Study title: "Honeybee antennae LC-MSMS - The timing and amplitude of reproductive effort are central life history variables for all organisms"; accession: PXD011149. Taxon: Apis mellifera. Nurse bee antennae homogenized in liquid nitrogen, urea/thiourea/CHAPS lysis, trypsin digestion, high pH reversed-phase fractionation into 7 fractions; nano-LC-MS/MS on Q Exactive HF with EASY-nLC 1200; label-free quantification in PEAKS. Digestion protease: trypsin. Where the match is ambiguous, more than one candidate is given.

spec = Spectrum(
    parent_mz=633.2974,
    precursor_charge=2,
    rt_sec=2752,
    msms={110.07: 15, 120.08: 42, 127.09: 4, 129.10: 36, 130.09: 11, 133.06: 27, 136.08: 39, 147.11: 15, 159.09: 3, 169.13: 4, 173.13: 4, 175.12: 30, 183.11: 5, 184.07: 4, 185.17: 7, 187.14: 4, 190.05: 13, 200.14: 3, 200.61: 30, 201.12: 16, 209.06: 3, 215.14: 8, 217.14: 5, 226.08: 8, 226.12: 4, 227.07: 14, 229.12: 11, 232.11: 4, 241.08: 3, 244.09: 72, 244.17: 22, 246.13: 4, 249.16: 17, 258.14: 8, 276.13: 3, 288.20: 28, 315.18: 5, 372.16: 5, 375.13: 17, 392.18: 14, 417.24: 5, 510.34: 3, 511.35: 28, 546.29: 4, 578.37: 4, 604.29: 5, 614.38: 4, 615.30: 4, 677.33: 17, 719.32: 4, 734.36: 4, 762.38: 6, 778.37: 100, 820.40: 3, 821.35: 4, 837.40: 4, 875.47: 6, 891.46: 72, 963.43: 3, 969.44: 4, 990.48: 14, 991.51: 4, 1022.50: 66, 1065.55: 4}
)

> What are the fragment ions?
mz,ion
175.12,y1
187.14,IT-28 internal
215.14,IT internal
226.08,b2-18
227.07,b2-17
244.09,b2
288.20,y2
375.13,b3
417.24,y3
546.29,y4
677.33,y5
778.37,y6
891.46,y7
1022.50,y8

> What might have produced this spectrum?
DQMITMEELR, very high
Apparently also in the isolation window: IYDLFQQDPK (2+, m/z 633.82): y1 147.11, y2 244.17, b3 392.18, y6 762.38, y7 875.47, y8 990.48